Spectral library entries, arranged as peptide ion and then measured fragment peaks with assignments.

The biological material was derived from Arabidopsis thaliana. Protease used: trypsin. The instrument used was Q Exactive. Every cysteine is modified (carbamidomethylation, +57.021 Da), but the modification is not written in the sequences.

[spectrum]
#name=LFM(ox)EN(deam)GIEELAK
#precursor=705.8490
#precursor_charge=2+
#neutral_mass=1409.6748
MZ | norm. int. (%) | label
:-: | :-: | :-:
120.0820 | 100.0 | Imm-F
233.1670 | 80.3 | a2
200.1040 | 77.0 | 
1003.4950 | 65.0 | y9
244.1670 | 57.8 | 
874.4580 | 56.4 | y8
147.1140 | 47.8 | y1
129.1030 | 40.2 | y1-H2O
759.4280 | 34.6 | y7
218.1510 | 34.4 | y2
589.3230 | 29.4 | y5
1086.5280 | 28.1 | 
214.0880 | 27.3 | 
183.0770 | 25.8 | 
261.1610 | 25.3 | b2
460.2790 | 23.6 | y4
1150.5330 | 23.5 | y10
157.1350 | 20.8 | internal-LA-CO
130.0870 | 18.6 | y1-NH3
907.9730 | 18.5 | 
136.0770 | 15.8 | 
185.1290 | 14.9 | internal-LA
331.2350 | 9.3 | y3
985.4950 | 9.1 | y9-H2O
185.0930 | 8.9 | 
543.7680 | 8.9 | y10-CH4SO²⁺
617.3040 | 8.5 | 
575.7720 | 8.3 | y10²⁺
226.1570 | 8.0 | 
277.0860 | 7.6 | internal-M(ox)E
295.1140 | 7.5 | internal-FM(ox)
702.4080 | 7.5 | y6
200.1400 | 7.3 | y2-H2O
329.1830 | 7.3 | 
880.4410 | 7.1 | 
907.4760 | 7.0 | 
1013.4630 | 6.9 | 
653.3340 | 6.7 | 
869.3980 | 6.6 | 
216.0990 | 6.4 | 
299.1740 | 6.2 | 
538.2370 | 6.2 | 
166.0520 | 6.1 | 
244.0930 | 5.9 | 
657.3120 | 5.7 | 
228.1370 | 5.7 | 
243.1340 | 5.7 | internal-IE
1123.5420 | 5.7 | 
526.2180 | 5.6 | 
249.0920 | 5.5 | internal-M(ox)E-CO
345.1440 | 5.4 | 
408.1980 | 5.1 | b3
544.2790 | 5.0 | 
213.0870 | 4.8 | 
372.1830 | 4.7 | 
231.1150 | 4.6 | 
Match confidence: 99%

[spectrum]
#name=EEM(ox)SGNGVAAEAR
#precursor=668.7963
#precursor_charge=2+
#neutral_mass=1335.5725
MZ | norm. int. (%) | label
:-: | :-: | :-:
890.4360 | 100.0 | 
136.0760 | 74.1 | 
989.5050 | 42.6 | 
517.2760 | 38.8 | y5
931.4630 | 33.3 | y10
350.1360 | 32.3 | 
673.3670 | 28.3 | y7
844.4320 | 23.0 | y9
388.1190 | 22.8 | b3-H2O
246.1570 | 22.1 | y2
175.1200 | 18.1 | y1
718.3860 | 17.8 | 
787.4090 | 15.3 | y8
495.2570 | 15.2 | 
446.2380 | 14.6 | y4
589.3460 | 11.9 | 
833.4120 | 11.6 | 
235.1440 | 10.8 | 
305.1140 | 10.2 | 
445.7220 | 9.8 | 
576.7880 | 9.7 | 
375.2000 | 9.3 | y3
616.3460 | 9.2 | y6
187.0730 | 8.3 | 
703.2390 | 8.2 | b7-H2O
914.4390 | 7.4 | y10-NH3
1152.5680 | 6.8 | 
360.0300 | 6.1 | 
359.0290 | 6.0 | 
159.0770 | 5.3 | 
1014.5060 | 5.2 | y11-CH4SO
324.1190 | 5.2 | 
827.4120 | 5.0 | y9-NH3
406.1320 | 4.7 | b3
231.0990 | 4.4 | a2
259.0970 | 4.3 | b2
241.0820 | 4.3 | b2-H2O
1068.4430 | 4.1 | 
390.2470 | 4.1 | 
514.1610 | 3.8 | 
235.0750 | 3.7 | 
873.4030 | 3.7 | 
913.4490 | 3.5 | y10-H2O
185.1650 | 3.5 | 
263.1400 | 3.4 | 
129.1030 | 3.3 | 
370.1070 | 3.3 | 
872.4250 | 3.2 | 
457.1390 | 3.2 | 
612.3060 | 3.1 | 
361.0260 | 3.1 | 
770.3810 | 3.1 | y8-NH3
277.0850 | 3.0 | 
213.0870 | 3.0 | 
249.0990 | 3.0 | 
828.4010 | 2.9 | 
449.2020 | 2.8 | 
409.2200 | 2.8 | 
342.1300 | 2.7 | b3-CH4SO
1061.4650 | 2.6 | y11-NH3
232.1420 | 2.5 | 
272.1260 | 2.5 | internal-AAE
370.1720 | 2.5 | 
207.0800 | 2.5 | 
Match confidence: 99%

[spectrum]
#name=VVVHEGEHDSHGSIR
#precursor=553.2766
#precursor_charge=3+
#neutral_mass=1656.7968
MZ | norm. int. (%) | label
:-: | :-: | :-:
520.7810 | 100.0 | 
397.7360 | 40.1 | 
171.1500 | 38.5 | a2
680.8060 | 35.6 | y12²⁺
175.1200 | 27.3 | y1
454.2080 | 25.8 | y12³⁺
199.1450 | 23.9 | b2
129.1030 | 23.8 | 
389.2220 | 20.6 | 
666.3700 | 20.5 | 
612.2770 | 20.0 | y11²⁺
432.2600 | 19.8 | y4
397.2340 | 19.1 | 
656.3520 | 19.1 | y6
771.3750 | 16.5 | y7
237.1360 | 15.2 | internal-VH
603.2710 | 14.6 | y11-H2O²⁺
730.3420 | 13.9 | y13²⁺
665.3700 | 13.1 | 
1094.5040 | 12.9 | y10
454.7240 | 12.3 | y8²⁺
569.3180 | 11.4 | y5
328.6790 | 11.3 | y6²⁺
688.3270 | 11.3 | 
147.1140 | 10.2 | 
487.2310 | 10.2 | y13³⁺
547.7560 | 10.1 | y10²⁺
267.1110 | 10.0 | internal-HE
388.7210 | 10.0 | 
1223.5460 | 9.7 | y11
908.4460 | 9.7 | y8
130.0870 | 7.9 | 
512.2690 | 7.4 | 
166.0630 | 7.0 | 
220.1090 | 6.2 | 
366.1800 | 6.0 | internal-VHE
285.1630 | 5.6 | y5²⁺
294.1820 | 5.3 | 
794.4600 | 5.1 | 
477.7600 | 5.1 | 
705.2630 | 5.0 | 
672.2990 | 4.8 | y12-NH3²⁺
866.4380 | 4.7 | 
520.2510 | 4.3 | y14³⁺
259.1420 | 4.3 | 
120.0820 | 4.3 | 
689.3140 | 4.2 | 
500.2850 | 4.0 | 
635.3130 | 3.9 | 
671.8010 | 3.9 | y12-H2O²⁺
225.1730 | 3.7 | 
721.3380 | 3.6 | y13-H2O²⁺
239.1150 | 3.4 | internal-HE-CO
648.3540 | 2.4 | 
544.2680 | 2.4 | 
293.0640 | 2.4 | 
391.1930 | 2.4 | 
804.3310 | 2.4 | 
453.1760 | 2.3 | internal-HEGE
905.3800 | 2.2 | 
750.3850 | 2.2 | b7
209.1410 | 2.2 | internal-VH-CO
158.0930 | 2.2 | y1-NH3
229.0940 | 2.2 | 
Match confidence: 99%

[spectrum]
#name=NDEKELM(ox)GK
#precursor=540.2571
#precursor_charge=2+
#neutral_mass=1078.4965
MZ | norm. int. (%) | label
:-: | :-: | :-:
129.1030 | 100.0 | y1-H2O
508.2610 | 97.1 | parent-CH4SO²⁺
204.1350 | 96.8 | y2
230.0780 | 61.9 | b2
593.3000 | 59.4 | y5
416.7170 | 41.8 | y7-H2O²⁺
499.7490 | 40.7 | 
721.3940 | 40.4 | y6
529.3000 | 38.8 | y5-CH4SO
351.1710 | 37.8 | y3
147.1140 | 33.6 | y1
464.2580 | 31.5 | y4
531.7450 | 30.4 | parent-NH3²⁺
657.3950 | 30.2 | y6-CH4SO
287.1730 | 27.4 | y3-CH4SO
202.0840 | 27.4 | a2
483.2360 | 26.5 | y8²⁺
850.4400 | 26.2 | y7
359.1210 | 25.6 | b3
786.4410 | 25.1 | y7-CH4SO
186.1240 | 23.5 | y2-H2O
384.7180 | 23.4 | 
130.0870 | 21.5 | y1-NH3
184.0730 | 21.2 | 
425.7230 | 21.2 | y7²⁺
476.2930 | 20.9 | 
400.2570 | 20.7 | y4-CH4SO
498.2550 | 19.2 | 
240.1380 | 18.9 | 
185.0570 | 18.6 | 
239.1160 | 18.0 | 
511.2890 | 17.9 | 
451.2370 | 15.6 | y8-CH4SO²⁺
575.2910 | 15.4 | y5-H2O
616.2590 | 15.1 | b5
507.2590 | 14.9 | 
213.0520 | 14.4 | b2-NH3
175.1200 | 14.2 | 
361.2010 | 12.6 | y6²⁺
342.0920 | 12.1 | b3-NH3
294.1510 | 11.4 | 
876.4600 | 11.0 | 
491.2370 | 10.9 | 
832.4260 | 10.4 | y7-H2O
530.2540 | 10.1 | 
729.3340 | 9.8 | 
499.2510 | 9.8 | 
523.2340 | 9.8 | 
599.2320 | 9.7 | b5-NH3
965.4560 | 9.5 | y8
230.1500 | 8.9 | internal-EK-CO
195.0880 | 8.7 | 
531.2510 | 8.7 | parent-H2O²⁺
470.1890 | 8.6 | b4-NH3
901.4590 | 8.0 | 
372.1580 | 7.6 | 
393.7200 | 7.5 | y7-CH4SO²⁺
187.1080 | 7.5 | y2-NH3
775.3960 | 7.2 | 
245.0770 | 7.1 | internal-DE
768.4260 | 7.1 | 
581.2220 | 7.0 | 
258.1450 | 7.0 | internal-EK
465.2490 | 6.9 | 
Match confidence: 99%